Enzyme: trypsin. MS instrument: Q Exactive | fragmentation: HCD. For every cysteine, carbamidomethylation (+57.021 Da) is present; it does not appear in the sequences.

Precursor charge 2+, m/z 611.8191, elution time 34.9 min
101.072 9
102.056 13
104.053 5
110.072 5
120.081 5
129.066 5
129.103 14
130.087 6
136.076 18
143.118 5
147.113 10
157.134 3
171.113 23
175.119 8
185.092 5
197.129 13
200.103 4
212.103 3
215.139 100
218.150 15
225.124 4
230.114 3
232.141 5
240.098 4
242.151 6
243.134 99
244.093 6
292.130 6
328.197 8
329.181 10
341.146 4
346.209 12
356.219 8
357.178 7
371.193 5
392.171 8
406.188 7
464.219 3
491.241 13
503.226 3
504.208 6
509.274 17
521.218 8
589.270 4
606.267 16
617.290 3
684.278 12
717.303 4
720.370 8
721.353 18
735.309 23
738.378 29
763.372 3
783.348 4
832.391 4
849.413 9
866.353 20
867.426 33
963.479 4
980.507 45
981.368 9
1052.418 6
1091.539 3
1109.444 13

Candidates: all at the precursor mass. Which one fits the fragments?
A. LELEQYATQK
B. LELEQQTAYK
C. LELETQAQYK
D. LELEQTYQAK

D = LELEQTYQAK. Matched b and y ions: 6 for A, 6 for B, 7 for C and 9 for D.

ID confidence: 99%
Annotation: 215.139 is a2; 243.134 is b2; 980.507 is y8; 867.426 is y7; 738.378 is y6; 136.076 is immonium Y; 721.353 is y6-NH3; 509.274 is y4; 218.150 is y2; 129.103 is y1-H2O; 102.056 is immonium E; 346.209 is y3; 329.181 is y3-NH3; 147.113 is y1; 101.072 is immonium Q; 849.413 is y7-H2O; 720.370 is y6-H2O; 328.197 is y3-H2O; 356.219 is b3; 292.130 is YQ internal; 130.087 is y1-NH3; 371.193 is LEQ internal; 200.103 is QA internal; 963.479 is y8-NH3; 225.124 is b2-H2O; 212.103 is QT-H2O internal; 1091.539 is y9-H2O; 230.114 is QT internal; 464.219 is TYQA internal